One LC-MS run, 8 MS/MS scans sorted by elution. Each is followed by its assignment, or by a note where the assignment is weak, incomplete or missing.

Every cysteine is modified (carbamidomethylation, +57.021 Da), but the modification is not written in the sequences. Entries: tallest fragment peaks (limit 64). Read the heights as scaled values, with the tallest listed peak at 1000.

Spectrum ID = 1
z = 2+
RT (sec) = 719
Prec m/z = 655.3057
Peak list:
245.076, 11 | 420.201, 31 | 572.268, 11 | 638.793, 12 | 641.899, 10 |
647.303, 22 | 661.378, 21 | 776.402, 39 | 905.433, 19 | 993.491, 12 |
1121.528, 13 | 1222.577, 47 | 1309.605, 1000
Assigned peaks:
- y3, 420.20
- y5, 661.38
- y6, 776.40
- y7, 905.43
- y9, 1121.53
- y10, 1222.58
- p, 1309.61
Possible peptides:
  STESEDKINMR (0.90)

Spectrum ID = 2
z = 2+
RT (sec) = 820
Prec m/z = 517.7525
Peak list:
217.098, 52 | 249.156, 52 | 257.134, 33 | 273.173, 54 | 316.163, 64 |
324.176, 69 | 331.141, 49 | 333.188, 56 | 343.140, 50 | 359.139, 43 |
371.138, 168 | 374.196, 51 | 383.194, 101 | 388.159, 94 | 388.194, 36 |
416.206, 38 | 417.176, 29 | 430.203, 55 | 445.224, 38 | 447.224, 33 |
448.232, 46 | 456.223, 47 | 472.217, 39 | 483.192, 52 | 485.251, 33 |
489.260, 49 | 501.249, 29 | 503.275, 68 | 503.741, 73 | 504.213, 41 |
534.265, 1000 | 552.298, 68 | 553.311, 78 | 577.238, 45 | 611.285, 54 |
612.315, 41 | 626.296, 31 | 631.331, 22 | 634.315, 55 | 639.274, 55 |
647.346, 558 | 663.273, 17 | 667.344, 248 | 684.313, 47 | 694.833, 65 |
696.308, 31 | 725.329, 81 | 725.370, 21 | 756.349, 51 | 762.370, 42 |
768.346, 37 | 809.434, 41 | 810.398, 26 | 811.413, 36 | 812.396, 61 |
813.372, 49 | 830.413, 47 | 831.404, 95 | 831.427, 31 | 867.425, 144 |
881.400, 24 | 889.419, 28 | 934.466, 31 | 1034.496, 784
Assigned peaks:
- y5, 667.34
- y6, 830.41
- b4, 483.19
- b5, 611.29
- b6, 725.33
- y6-H2O, 812.40
- p, 1034.50
Possible peptides:
  GFYDKNYK (0.90)

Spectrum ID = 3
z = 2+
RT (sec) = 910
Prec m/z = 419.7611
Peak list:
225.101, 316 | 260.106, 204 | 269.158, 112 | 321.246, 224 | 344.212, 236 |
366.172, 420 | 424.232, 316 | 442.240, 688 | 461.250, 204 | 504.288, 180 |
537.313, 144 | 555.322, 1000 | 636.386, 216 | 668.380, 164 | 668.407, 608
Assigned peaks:
- y4, 442.24
- y5, 555.32
- y6, 668.41
- y4-H2O, 424.23
- y5-H2O, 537.31
- y5-H2O 2+, 269.16
Possible peptides:
  GLIIHSAK (0.90)

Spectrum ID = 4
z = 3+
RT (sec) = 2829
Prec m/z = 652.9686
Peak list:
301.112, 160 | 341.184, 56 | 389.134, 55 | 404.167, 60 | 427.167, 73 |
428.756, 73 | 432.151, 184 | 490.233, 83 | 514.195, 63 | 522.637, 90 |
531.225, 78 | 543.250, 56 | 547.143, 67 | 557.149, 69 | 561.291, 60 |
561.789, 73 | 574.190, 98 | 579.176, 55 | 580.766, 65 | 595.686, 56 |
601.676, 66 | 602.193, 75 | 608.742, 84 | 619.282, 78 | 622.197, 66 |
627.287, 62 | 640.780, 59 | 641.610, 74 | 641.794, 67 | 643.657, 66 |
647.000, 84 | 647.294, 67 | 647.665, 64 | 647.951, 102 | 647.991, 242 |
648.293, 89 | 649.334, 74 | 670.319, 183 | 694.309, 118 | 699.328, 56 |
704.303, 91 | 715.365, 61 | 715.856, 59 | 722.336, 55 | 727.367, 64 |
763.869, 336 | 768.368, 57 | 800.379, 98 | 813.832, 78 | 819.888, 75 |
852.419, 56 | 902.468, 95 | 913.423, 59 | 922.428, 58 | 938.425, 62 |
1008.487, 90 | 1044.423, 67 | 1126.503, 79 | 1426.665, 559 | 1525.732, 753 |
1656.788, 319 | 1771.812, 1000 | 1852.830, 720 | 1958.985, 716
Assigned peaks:
- y7, 800.38
- y9, 1008.49
- y10 2+, 561.29
- y12 2+, 670.32
- y13, 1426.67
- y14, 1525.73
- y15, 1656.79
- y16, 1771.81
- b3, 301.11
- b4, 432.15
- b5, 531.23
- y15-H2O 2+, 819.89
- y17-NH3 2+, 913.42
- b5-NH3, 514.20
- p-NH3 3+, 647.29
- y10 2+ iso1, 561.79
Possible peptides:
  NADMVSSMLAHSDQSVHK (0.90)

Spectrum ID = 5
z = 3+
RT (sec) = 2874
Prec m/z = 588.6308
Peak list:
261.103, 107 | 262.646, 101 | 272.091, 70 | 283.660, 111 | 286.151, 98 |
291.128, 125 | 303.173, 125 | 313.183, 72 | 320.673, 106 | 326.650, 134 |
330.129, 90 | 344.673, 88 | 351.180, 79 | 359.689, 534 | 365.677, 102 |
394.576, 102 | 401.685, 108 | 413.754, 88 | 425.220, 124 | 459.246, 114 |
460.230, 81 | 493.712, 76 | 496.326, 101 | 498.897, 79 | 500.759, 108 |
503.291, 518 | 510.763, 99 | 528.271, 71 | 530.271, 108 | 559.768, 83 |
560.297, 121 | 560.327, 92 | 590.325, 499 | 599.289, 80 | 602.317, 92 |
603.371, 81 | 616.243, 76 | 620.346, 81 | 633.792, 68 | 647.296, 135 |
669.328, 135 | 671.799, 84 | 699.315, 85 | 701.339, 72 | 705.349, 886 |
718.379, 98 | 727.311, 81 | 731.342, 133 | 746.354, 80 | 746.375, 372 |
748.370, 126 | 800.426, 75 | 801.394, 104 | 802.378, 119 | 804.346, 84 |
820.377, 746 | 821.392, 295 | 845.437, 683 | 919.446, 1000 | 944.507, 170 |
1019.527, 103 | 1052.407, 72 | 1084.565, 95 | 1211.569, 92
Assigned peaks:
- y2, 303.17
- y4, 503.29
- y5, 590.33
- y6, 705.35
- y7, 820.38
- y8, 919.45
- y8 2+, 460.23
- b5, 647.30
- b6, 746.38
- b7, 845.44
- b8, 944.51
- b9 2+, 530.27
- y2-NH3, 286.15
- y6-NH3 2+, 344.67
- y7-H2O, 802.38
- y7-H2O 2+, 401.69
- y9-H2O 2+, 500.76
- int. VDD, 330.13
Possible peptides:
  MKLNCVVVDDSSIQR (0.99)

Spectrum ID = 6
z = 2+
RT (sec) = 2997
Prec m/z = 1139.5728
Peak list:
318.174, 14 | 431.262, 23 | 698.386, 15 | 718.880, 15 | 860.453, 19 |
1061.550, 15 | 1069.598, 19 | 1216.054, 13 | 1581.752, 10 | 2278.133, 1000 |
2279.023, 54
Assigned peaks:
- y3, 318.17
- y4, 431.26
- y8, 860.45
- b6, 698.39
- b9, 1061.55
- p, 2278.13
Possible peptides:
  NVNKLESIYNQDQVSDIGNK (0.90)

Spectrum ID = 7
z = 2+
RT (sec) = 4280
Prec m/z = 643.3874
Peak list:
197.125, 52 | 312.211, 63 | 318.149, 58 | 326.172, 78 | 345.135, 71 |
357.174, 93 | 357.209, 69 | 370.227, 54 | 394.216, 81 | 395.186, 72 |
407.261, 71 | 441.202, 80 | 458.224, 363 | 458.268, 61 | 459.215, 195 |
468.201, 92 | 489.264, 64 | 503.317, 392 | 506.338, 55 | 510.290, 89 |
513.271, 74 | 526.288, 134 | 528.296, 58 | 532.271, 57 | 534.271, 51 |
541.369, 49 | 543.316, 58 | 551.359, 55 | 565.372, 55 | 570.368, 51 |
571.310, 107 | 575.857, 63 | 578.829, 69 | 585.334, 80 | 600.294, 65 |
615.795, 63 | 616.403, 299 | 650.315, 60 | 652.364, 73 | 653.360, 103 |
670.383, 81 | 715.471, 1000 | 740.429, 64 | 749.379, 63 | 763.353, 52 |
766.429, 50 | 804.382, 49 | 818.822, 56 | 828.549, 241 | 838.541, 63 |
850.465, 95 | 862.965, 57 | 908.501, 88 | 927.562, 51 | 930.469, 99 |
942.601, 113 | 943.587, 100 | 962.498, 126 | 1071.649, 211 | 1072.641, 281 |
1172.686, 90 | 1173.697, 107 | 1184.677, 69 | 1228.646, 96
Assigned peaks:
- y5, 503.32
- y6, 616.40
- y7, 715.47
- y8, 828.55
- y9, 942.60
- y10, 1071.65
- y11, 1172.69
- b4, 458.22
- b5, 571.31
- b6, 670.38
- b2-H2O, 197.13
- b3-H2O, 326.17
- b4-NH3, 441.20
- b6-H2O, 652.36
- b6-NH3, 653.36
- b7-NH3, 766.43
- a5, 543.32
- int. ENI, 357.17
- y11 iso1, 1173.70
Possible peptides:
  ITENIVLGSLVK (0.99)

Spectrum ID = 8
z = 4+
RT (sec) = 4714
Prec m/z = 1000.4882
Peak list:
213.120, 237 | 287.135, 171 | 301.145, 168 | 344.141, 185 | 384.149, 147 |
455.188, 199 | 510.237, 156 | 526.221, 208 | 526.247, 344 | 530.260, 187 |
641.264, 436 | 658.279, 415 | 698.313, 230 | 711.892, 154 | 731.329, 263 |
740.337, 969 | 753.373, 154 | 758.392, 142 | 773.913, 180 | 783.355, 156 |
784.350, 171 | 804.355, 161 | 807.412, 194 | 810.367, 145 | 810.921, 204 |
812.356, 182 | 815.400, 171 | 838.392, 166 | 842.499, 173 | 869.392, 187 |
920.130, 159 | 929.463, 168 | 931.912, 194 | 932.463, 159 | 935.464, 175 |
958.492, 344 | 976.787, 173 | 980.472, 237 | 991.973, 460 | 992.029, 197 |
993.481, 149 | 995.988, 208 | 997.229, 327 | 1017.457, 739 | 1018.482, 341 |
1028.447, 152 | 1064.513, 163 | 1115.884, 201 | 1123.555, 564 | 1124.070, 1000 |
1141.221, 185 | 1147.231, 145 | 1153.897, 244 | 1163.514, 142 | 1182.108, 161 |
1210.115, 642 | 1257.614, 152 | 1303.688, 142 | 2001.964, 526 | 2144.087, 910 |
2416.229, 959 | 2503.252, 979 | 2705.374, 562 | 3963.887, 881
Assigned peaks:
- y8, 842.50
- y17 2+, 958.49
- y20 2+, 1123.56
- y22, 2416.23
- y23, 2503.25
- y25, 2705.37
- b4, 287.14
- b8, 658.28
- b11, 1017.46
- y19-NH3 2+, 1064.51
- b5-NH3, 384.15
- b6-NH3, 455.19
- b7-NH3, 526.22
- b8-NH3, 641.26
- b12-NH3, 1163.51
- p-H2O 4+, 995.99
Possible peptides:
  TGAGNAADPYVYNTTSGITQTSSINSHDWFGALINLNK (0.60)
  anything else (0.40)

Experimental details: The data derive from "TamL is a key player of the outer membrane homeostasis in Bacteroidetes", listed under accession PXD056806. Species sampled: Flavobacterium johnsoniae. The sample: medium: CYE medium. The proteins were cleaved with trypsin. The measurements were made on timsTOF Pro.